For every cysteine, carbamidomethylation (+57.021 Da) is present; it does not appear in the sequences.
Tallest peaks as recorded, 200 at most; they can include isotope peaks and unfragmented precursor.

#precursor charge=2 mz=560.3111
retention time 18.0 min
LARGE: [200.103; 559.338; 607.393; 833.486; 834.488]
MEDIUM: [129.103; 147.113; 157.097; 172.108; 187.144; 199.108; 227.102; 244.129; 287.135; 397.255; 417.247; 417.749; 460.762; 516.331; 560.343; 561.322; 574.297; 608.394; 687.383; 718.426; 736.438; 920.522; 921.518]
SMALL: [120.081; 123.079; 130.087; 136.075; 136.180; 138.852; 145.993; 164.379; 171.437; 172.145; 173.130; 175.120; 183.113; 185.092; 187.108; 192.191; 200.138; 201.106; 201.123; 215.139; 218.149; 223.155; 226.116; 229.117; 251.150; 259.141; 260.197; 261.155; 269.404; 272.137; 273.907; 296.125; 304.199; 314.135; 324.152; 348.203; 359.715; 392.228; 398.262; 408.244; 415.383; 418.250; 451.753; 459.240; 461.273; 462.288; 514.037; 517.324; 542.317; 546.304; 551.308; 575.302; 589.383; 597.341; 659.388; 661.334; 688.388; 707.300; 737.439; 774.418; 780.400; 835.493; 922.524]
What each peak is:
129.103: y1-H2O
130.087: y1-NH3
147.113: y1
157.097: int. SP-CO
172.108: a2
185.092: int. SP
187.108: int. VS
199.108: int. PE-CO
200.103: b2
201.106: b2 iso1
223.155: int. IH-CO
227.102: int. PE
251.150: int. IH
259.141: a3
260.197: y2
287.135: b3
296.125: int. SPE-H2O
304.199: y5²⁺
314.135: int. SPE
348.203: int. PIH
359.715: y6-H2O²⁺
397.255: y3
398.262: y3 iso1
408.244: y7-H2O²⁺
417.247: y7²⁺
417.749: y7²⁺ iso1
418.250: y7²⁺ iso2
451.753: y8-H2O²⁺
460.762: y8²⁺
551.308: p-H2O²⁺
574.297: int. PEPIH
575.302: int. PEPIH iso1
607.393: y5
608.394: y5 iso1
687.383: int. PEPIHL
688.388: int. PEPIHL iso1
718.426: y6-H2O
736.438: y6
737.439: y6 iso1
833.486: y7
834.488: y7 iso1
835.493: y7 iso2
920.522: y8
921.518: y8 iso1
922.524: y8 iso2
Matches:
  [Carbamyl]-GVSPEPIHLK (confidence 99%)
Modifications: carbamylation on the N-terminus; Monoisotopic mass: 1118.6084 Da; Matched intensity: 73%; Protein: Dynamin-1-like protein (DNM1L, O00429); Protein positions: 124-133; Taxon: Homo sapiens; Neutral mass: 1118.608 Da; Stretches of unproven order: G1-V2, P6-I7

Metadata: The material is from Homo sapiens. The sample: run type: fraction series; strain: HEK293; material: cells; fraction: 12. The sample was digested using trypsin. Note that fragmentation was by HCD.